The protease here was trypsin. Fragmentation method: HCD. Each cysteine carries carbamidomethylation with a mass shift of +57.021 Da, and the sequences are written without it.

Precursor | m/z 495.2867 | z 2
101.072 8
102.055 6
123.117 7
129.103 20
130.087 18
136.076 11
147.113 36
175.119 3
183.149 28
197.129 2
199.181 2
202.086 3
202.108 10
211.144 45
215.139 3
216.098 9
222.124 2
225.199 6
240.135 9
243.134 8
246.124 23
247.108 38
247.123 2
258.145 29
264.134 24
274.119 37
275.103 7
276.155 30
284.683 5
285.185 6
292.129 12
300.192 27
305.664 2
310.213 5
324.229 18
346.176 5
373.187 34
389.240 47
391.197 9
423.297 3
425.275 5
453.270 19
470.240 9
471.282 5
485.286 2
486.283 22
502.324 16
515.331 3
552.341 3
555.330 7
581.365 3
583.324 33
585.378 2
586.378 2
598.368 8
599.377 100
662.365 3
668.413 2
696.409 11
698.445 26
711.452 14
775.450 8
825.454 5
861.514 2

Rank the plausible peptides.
1) QYVPIIEK 0.99

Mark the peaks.
101.072 = a1, 102.055 = imm(E), 129.103 = y1-H2O, 130.087 = y1-NH3, 136.076 = imm(Y), 147.113 = y1, 183.149 = internal PI-CO, 197.129 = internal VP, 211.144 = internal PI, 215.139 = internal IE-CO, 243.134 = internal IE, 258.145 = y2-H2O, 264.134 = a2, 274.119 = b2-H2O, 275.103 = b2-NH3, 276.155 = y2, 292.129 = b2, 300.192 = y5^2, 310.213 = internal VPI, 324.229 = internal PII, 373.187 = b3-H2O, 389.240 = y3, 391.197 = b3, 423.297 = internal VPII, 453.270 = internal PIIE, 470.240 = b4-H2O, 486.283 = precursor-H2O^2, 502.324 = y4, 581.365 = y5-H2O, 583.324 = b5-H2O, 599.377 = y5, 696.409 = b6-H2O, 698.445 = y6, 825.454 = b7-H2O, 861.514 = y7

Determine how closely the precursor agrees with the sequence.
The expected m/z is 495.2869, making the error -0.5 ppm.

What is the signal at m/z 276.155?
That's y2 at m/z 276.155, in other words the last 2 residues (EK), charge 1+.

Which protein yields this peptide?
Lanosterol 14-alpha demethylase (Cyp51a1, Q8K0C4), residues 170 to 177.